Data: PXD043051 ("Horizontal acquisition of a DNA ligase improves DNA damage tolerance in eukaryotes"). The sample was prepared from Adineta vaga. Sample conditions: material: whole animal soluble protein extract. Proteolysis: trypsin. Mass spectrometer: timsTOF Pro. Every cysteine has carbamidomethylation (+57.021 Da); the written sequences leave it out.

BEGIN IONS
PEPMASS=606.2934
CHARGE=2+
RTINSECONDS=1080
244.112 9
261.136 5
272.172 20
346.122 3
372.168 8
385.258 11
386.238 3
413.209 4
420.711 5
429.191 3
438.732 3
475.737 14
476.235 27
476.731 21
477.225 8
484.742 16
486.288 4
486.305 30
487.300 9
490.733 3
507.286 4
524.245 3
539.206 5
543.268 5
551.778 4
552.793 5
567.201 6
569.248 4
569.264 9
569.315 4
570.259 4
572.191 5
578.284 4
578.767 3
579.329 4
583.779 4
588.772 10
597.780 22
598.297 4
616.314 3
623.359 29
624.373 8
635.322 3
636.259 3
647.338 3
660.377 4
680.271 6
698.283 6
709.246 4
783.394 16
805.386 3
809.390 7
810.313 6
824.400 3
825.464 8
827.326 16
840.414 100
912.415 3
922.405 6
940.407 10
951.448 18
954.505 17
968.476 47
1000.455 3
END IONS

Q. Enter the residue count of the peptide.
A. Its length is 10 residues.

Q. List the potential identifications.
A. GWQGCHTLPR
P(correct): 99%

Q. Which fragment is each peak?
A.
- 244.11: b2
- 272.17: y2
- 372.17: b3
- 385.26: y3
- 420.71: y7 2+
- 429.19: b4
- 475.74: y8-H2O 2+
- 476.24: y8-NH3 2+
- 484.74: y8 2+
- 486.31: y4
- 569.26: y9-NH3 2+
- 572.19: b5-NH3
- 597.78: prec-NH3 2+
- 623.36: y5
- 709.25: b6-NH3
- 783.39: y6
- 827.33: b7
- 840.41: y7
- 912.42: a8
- 922.41: b8-H2O
- 940.41: b8
- 951.45: y8-NH3
- 968.48: y8

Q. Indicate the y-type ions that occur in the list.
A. y2, y3, y4, y5, y6, y7 and y8.

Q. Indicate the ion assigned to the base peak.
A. m/z 840.414 is due to y7, that is, the last 7 residues (GCHTLPR), charge 1+.

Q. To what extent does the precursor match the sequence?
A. Referenced to the computed m/z of 606.2906, the error is +4.7 ppm.

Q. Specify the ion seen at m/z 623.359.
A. It is y5 at m/z 623.359: the last 5 residues (HTLPR), charge 1+.